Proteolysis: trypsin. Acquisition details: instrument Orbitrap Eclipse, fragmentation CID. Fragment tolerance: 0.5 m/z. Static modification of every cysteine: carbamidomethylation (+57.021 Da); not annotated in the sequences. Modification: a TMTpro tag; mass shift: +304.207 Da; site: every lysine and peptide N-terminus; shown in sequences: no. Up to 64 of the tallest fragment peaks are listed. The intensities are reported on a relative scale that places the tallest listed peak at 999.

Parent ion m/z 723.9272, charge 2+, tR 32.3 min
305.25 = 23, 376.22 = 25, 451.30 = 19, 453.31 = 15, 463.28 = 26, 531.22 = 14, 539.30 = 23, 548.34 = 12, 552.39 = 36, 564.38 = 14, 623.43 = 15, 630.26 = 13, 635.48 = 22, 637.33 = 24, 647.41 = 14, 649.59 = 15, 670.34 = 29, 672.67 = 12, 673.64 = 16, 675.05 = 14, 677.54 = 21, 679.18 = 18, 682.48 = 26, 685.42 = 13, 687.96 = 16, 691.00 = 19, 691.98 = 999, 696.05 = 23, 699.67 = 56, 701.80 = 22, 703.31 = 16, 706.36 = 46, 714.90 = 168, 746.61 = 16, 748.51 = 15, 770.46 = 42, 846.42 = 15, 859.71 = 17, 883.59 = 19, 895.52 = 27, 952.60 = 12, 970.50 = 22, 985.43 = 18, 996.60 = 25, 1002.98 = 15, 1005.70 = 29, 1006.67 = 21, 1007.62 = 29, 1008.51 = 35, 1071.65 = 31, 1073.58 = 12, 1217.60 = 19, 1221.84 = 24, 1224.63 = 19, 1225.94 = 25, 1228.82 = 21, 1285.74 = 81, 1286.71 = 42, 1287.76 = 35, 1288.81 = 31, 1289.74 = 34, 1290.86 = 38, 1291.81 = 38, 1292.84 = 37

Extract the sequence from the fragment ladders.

The precursor at m/z 723.9272, charge 2+, has a neutral mass of 1445.840 Da.

Starting from water plus a proton (19.018), the y series reads from the C-terminus:
y1 451.30: +432.28 = K(+304.21)
y2 552.39: +101.09 = T
y4 770.46: +218.07 = a gap, perhaps A + F, or A + M(+15.99), or M + S
y? 1071.65: +301.19 = a gap, perhaps D + W
From the last y ion to the intact peptide (MH+): 375.20 = A with the terminal +304.21

b series, read from the N-terminus, starting from a proton (1.007):
b1 376.22: +375.21 = A with the terminal +304.21
b2 463.28: +87.06 = S
b4 677.54: +214.26 = a gap, perhaps D + V, or L/I + T
b5 748.51: +70.97 = A
b6 895.52: +147.01 = maybe F, or M(+15.99)
b7 996.60: +101.08 = T
End of the b ladder to MH+ - H2O: 432.24 = K(+304.21)

Result: AS<214.26>A<147.01>TK, incomplete where a mass is shown.

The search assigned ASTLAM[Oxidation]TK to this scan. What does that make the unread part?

The gap of 214.26 is TL, calculated 214.132.
The gap of 147.01 is M[Oxidation], calculated 147.035.
The peptide's calculated mass is 1445.841 Da.

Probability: 99%
Peak assignments: 451.30 -> y1, 552.39 -> y2, 770.46 -> y4, 1071.65 -> y7, 376.22 -> b1, 463.28 -> b2, 677.54 -> b4, 748.51 -> b5, 895.52 -> b6, 996.60 -> b7, 682.48 -> y3-NH3, 714.90 -> precursor-H2O^2